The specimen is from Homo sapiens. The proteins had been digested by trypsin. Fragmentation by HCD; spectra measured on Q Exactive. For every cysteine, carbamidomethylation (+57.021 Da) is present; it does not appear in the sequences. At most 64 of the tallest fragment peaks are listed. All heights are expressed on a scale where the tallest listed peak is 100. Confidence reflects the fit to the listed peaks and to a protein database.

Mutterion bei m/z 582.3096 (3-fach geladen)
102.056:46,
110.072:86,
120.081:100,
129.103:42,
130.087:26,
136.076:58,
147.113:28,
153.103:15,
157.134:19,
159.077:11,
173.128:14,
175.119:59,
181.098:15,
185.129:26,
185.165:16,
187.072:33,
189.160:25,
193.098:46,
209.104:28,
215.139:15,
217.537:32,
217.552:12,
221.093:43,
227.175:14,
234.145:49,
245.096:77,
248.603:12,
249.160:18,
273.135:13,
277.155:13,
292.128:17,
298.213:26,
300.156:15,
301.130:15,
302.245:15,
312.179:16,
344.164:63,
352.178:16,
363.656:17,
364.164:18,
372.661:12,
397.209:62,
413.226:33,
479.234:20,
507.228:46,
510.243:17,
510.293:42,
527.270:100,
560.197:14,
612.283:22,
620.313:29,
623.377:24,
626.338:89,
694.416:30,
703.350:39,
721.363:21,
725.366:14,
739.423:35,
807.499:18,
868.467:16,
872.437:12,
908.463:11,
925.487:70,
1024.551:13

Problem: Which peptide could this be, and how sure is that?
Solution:
#1 PM(+15.99)VYITVGELVNTHR: 95%

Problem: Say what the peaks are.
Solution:
ion	m/z
y4	527.270
y5	626.338
Imm-H	110.072
b2	245.096
y8	925.487
b3	344.164
y1	175.119
Imm-Y	136.076
b4	507.228
Imm-E	102.056
b6-18	703.350
y6	739.423
y3	413.226
int. GE	187.072
b5	620.313
b6	721.363
a4	479.234
int. YI-28	249.160
y4-17	510.243
y7	868.467
y2	312.179
int. IT	215.139
b2-64	181.098
int. GEL	300.156
int. YI	277.155
y9	1024.551
int. GE-28	159.077
y8-17	908.463

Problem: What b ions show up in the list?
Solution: b2, b3, b4, b5 and b6.